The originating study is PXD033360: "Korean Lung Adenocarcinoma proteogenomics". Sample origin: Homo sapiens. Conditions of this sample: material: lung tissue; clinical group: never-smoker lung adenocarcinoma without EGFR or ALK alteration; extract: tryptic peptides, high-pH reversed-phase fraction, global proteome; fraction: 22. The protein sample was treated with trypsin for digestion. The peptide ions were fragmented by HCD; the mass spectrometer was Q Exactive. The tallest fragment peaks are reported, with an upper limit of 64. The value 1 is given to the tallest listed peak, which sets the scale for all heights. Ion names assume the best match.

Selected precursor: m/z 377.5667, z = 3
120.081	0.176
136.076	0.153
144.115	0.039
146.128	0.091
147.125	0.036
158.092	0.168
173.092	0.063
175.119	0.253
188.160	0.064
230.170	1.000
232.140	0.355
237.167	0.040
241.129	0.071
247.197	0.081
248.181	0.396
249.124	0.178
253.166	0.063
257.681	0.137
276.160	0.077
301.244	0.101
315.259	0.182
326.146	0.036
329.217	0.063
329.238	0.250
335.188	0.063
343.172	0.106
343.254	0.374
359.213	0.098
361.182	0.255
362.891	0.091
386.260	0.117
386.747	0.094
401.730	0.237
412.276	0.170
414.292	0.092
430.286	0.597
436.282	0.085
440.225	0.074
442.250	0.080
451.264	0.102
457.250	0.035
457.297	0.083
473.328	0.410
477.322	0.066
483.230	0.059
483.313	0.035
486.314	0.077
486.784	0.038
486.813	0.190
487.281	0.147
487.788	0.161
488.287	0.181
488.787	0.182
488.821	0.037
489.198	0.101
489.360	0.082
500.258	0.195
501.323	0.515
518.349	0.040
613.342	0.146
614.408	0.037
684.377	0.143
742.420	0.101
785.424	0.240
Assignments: 175.119 -> y1 | 232.140 -> y2 | 361.182 -> y3 | 401.730 -> y7²⁺ | 329.238 -> b1 | 430.286 -> b2 | 501.323 -> b3 | 614.408 -> b4 | 158.092 -> y1-NH3 | 343.172 -> y3-H2O | 500.258 -> y4-NH3 | 613.342 -> y5-NH3 | 684.377 -> y6-NH3 | 785.424 -> y7-NH3 | 412.276 -> b2-H2O | 483.313 -> b3-H2O | 301.244 -> a1 | 473.328 -> a3 | 173.092 -> int TA | 230.170 -> cleaved tag
Sequences that fit:
1) (+229.16)-VTALREGR (99%)
Molecular formula: C45[13C]4H88N15[15N]O14
Calculated mass: 1129.6770 Da
Precursor error: +1.1 ppm
Intensity explained: 53%
Backbone bonds with an ion: 7 of 7
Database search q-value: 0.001
From protein: Basement membrane-specific heparan sulfate proteoglycan core protein (HSPG2, P98160)
Residues: 4296-4303
Protein's organism: Homo sapiens
Observed mass: 1129.678 Da
Order taken from the database: none